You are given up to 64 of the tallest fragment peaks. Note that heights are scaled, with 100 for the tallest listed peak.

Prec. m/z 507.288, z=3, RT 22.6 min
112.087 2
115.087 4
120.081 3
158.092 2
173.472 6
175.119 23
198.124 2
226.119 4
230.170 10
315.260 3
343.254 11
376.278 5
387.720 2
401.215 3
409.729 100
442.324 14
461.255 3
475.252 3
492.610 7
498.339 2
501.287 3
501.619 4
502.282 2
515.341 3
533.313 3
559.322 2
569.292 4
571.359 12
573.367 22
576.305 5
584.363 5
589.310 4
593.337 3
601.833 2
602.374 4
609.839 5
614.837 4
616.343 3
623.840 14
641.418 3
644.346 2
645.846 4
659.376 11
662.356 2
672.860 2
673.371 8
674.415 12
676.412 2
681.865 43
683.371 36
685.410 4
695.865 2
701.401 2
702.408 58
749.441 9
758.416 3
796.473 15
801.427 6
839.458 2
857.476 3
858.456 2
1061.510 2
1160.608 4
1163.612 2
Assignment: (+229.16)-LVMEPQPVTVR plus a sodium ion in place of a proton (+21.982 Da), site not determined
Conf.: 0.90
Taxon: Chlamydomonas reinhardtii | Precursor neutral mass: 1518.842 Da
Fragment assignments:
112.087 2 imm(R-NH3)
115.087 4 unassigned
120.081 3 unassigned
158.092 2 y1-NH3
173.472 6 unassigned
175.119 23 y1
198.124 2 unassigned
226.119 4 unassigned
230.170 10 whole tag
315.260 3 a1
343.254 11 b1
376.278 5 unassigned
387.720 2 unassigned
401.215 3 unassigned
409.729 100 unassigned
442.324 14 b2
461.255 3 unassigned
475.252 3 unassigned
492.610 7 unassigned
498.339 2 unassigned
501.287 3 prec-H2O+++
501.619 4 prec-NH3+++
502.282 2 unassigned
515.341 3 unassigned
533.313 3 unassigned
559.322 2 unassigned
569.292 4 unassigned
571.359 12 y5
573.367 22 b3
576.305 5 unassigned
584.363 5 unassigned
589.310 4 y10++
593.337 3 unassigned
601.833 2 unassigned
602.374 4 unassigned
609.839 5 unassigned
614.837 4 unassigned
616.343 3 unassigned
623.840 14 unassigned
641.418 3 unassigned
644.346 2 unassigned
645.846 4 unassigned
659.376 11 unassigned
662.356 2 unassigned
672.860 2 unassigned
673.371 8 unassigned
674.415 12 unassigned
676.412 2 unassigned
681.865 43 unassigned
683.371 36 unassigned
685.410 4 unassigned
695.865 2 unassigned
701.401 2 unassigned
702.408 58 unassigned
749.441 9 unassigned
758.416 3 unassigned
796.473 15 y7
801.427 6 unassigned
839.458 2 unassigned
857.476 3 unassigned
858.456 2 unassigned
1061.510 2 y9-NH3
1160.608 4 unassigned
1163.612 2 unassigned

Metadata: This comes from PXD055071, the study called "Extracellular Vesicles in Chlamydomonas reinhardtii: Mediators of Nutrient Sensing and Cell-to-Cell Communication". Organism(s): Chlamydomonas reinhardtii. The sample: material: extracellular vesicles from culture medium. The digest was prepared with trypsin. Which instrument and fragmentation? Orbitrap Fusion and HCD.